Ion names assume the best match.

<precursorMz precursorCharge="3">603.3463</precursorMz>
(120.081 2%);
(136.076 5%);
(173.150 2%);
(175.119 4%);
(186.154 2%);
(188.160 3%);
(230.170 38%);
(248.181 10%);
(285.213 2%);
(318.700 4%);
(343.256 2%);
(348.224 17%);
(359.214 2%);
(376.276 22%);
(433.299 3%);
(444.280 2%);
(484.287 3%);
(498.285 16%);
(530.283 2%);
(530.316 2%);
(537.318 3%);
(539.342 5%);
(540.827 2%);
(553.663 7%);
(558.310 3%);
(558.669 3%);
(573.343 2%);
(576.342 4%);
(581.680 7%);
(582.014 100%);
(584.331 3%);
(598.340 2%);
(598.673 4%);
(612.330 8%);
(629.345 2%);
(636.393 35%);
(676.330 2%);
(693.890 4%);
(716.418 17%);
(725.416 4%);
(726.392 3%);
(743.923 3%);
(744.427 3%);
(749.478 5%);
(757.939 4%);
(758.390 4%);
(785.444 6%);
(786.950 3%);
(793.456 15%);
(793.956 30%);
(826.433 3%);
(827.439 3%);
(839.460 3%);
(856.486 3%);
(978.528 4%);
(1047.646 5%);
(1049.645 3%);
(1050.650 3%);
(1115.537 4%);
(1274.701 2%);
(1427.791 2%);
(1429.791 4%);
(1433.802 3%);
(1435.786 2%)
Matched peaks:
376.28 → y1
539.34 → y2
636.39 → y3
318.70 → y3^2+
749.48 → y4
716.42 → y10^2+
676.33 → b4
530.28 → b7^2+
498.29 → b3-CH4SO
612.33 → b4-CH4SO
725.42 → b5-CH4SO
839.46 → b6-CH4SO
582.01 → precursor-CH4SO^3+
136.08 → imm. Y
230.17 → intact tag
Peptide matches: {"[+229.1629]-M[+15.9949]GQNLNRIPYK[+229.1629]": 0.99}
PTMs: a TMT 6/10/11-plex tag on the N-terminus, oxidation on M1 and a TMT 6/10/11-plex tag on K11
Chemical formula: C74[13C]8H136N20[15N]2O21S
Monoisotopic mass: 1807.0180 Da
Mass error: -0.5 ppm
Explained intensity: 55%
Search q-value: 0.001
Source protein: Scaffold protein ILK (ILK, Q13418)
Organism: Homo sapiens
Measured neutral mass: 1807.017 Da
Likely also present: [+229.1629]-EAQAELEDYRK[+229.1629]/3 at m/z 603.99, with b3 558.31, b4 629.35, b5 758.39, b8 1115.54

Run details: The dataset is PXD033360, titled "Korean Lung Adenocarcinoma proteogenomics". Material from Homo sapiens was analysed. Conditions of this sample: material: lung tissue; clinical group: never-smoker lung adenocarcinoma without EGFR or ALK alteration; extract: tryptic peptides, high-pH reversed-phase fraction, global proteome; fraction: 10. The digestion used trypsin. Peptides were fragmented with HCD and the spectra were recorded on Q Exactive.